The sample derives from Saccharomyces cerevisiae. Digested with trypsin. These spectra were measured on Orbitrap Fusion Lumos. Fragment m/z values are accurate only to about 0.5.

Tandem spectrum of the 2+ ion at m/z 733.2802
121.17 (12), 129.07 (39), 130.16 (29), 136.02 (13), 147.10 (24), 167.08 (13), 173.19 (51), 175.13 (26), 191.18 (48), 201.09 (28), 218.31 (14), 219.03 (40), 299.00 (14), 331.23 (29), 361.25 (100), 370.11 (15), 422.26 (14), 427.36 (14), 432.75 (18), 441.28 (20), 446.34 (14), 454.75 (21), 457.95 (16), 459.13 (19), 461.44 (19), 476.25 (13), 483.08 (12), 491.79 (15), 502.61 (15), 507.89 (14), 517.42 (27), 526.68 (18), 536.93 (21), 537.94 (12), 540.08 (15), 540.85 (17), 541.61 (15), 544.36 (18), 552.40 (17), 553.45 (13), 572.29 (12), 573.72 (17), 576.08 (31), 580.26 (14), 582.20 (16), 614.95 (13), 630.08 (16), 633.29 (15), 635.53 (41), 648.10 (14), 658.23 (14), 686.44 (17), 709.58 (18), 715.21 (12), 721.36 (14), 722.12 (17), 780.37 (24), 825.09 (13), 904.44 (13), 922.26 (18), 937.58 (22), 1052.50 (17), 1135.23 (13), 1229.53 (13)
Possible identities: {"FAEGSGHS(+79.97)S(+79.97)DLAK": "medium, 75%", "FAEGS(+79.97)GHSS(+79.97)DLAK": "very low, 15%", "FAEGS(+79.97)GHS(+79.97)SDLAK": "very low, 10%"}
Too few site-determining ions to place the modification firmly.
Organism: Saccharomyces cerevisiae
Precursor neutral mass: 1464.546 Da
Labelled peaks (top candidate): 129.07 (y(1)-H2O), 147.10 (y(1)), 191.18 (a(2)), 201.09 (b(2)-H2O or y(2)-NH3), 218.31 (y(2)), 219.03 (b(2)), 331.23 (y(3)), 446.34 (y(4)), 459.13 (y(7) 2+), 576.08 (b(11)-H3PO4 2+), 686.44 (b(7)), 780.37 (y(6)), 922.26 (b(9)-H3PO4), 1135.23 (b(10))